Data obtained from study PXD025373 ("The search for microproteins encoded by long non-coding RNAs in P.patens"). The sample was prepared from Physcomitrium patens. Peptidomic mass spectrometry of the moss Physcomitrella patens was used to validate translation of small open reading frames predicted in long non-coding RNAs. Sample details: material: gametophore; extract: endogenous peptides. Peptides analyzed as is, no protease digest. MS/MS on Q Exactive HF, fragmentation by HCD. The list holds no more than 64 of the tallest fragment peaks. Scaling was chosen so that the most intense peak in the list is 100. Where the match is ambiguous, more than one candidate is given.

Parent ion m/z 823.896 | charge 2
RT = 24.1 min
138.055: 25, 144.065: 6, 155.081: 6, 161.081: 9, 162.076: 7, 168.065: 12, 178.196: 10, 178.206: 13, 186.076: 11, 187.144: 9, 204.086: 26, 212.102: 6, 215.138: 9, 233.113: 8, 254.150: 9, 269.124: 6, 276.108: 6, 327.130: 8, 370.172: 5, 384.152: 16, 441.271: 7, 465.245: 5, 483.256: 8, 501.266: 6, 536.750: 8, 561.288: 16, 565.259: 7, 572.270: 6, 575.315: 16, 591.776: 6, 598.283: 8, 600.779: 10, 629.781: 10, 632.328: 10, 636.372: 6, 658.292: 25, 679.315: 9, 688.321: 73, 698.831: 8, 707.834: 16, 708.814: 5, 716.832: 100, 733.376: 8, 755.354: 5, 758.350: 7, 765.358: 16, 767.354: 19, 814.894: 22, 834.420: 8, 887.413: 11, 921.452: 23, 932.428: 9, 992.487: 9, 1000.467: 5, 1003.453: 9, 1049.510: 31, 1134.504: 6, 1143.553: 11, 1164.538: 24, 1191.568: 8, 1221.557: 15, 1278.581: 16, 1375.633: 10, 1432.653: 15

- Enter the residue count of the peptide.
  18 residues long.

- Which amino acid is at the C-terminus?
  V, valine.

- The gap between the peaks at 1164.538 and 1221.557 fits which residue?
  The gap is 57.019, which matches glycine (G), residue mass 57.021.

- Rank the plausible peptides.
  LTGPGGDGASTTAKEADV [secure]

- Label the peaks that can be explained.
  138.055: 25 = ?, 144.065: 6 = ?, 155.081: 6 = internal-GP, 161.081: 9 = ?, 162.076: 7 = ?, 168.065: 12 = ?, 178.196: 10 = ?, 178.206: 13 = ?, 186.076: 11 = ?, 187.144: 9 = a2, 204.086: 26 = ?, 212.102: 6 = internal-GPG, 215.138: 9 = b2, 233.113: 8 = y2, 254.150: 9 = b3-H2O, 269.124: 6 = internal-GPGG, 276.108: 6 = ?, 327.130: 8 = internal-PGGD, 370.172: 5 = ?, 384.152: 16 = internal-PGGDG, 441.271: 7 = ?, 465.245: 5 = b6-H2O, 483.256: 8 = b6, 501.266: 6 = ?, 536.750: 8 = ?, 561.288: 16 = y5, 565.259: 7 = ?, 572.270: 6 = ?, 575.315: 16 = ?, 591.776: 6 = ?, 598.283: 8 = b7, 600.779: 10 = ?, 629.781: 10 = ?, 632.328: 10 = y6, 636.372: 6 = ?, 658.292: 25 = ?, 679.315: 9 = y15-H2O^2, 688.321: 73 = y15^2, 698.831: 8 = ?, 707.834: 16 = ?, 708.814: 5 = ?, 716.832: 100 = y16^2, 733.376: 8 = y7, 755.354: 5 = ?, 758.350: 7 = y17-H2O^2, 765.358: 16 = b17^2, 767.354: 19 = y17^2, 814.894: 22 = parent-H2O^2, 834.420: 8 = y8, 887.413: 11 = ?, 921.452: 23 = y9, 932.428: 9 = ?, 992.487: 9 = y10, 1000.467: 5 = ?, 1003.453: 9 = ?, 1049.510: 31 = y11, 1134.504: 6 = ?, 1143.553: 11 = ?, 1164.538: 24 = y12, 1191.568: 8 = ?, 1221.557: 15 = y13, 1278.581: 16 = y14, 1375.633: 10 = y15, 1432.653: 15 = y16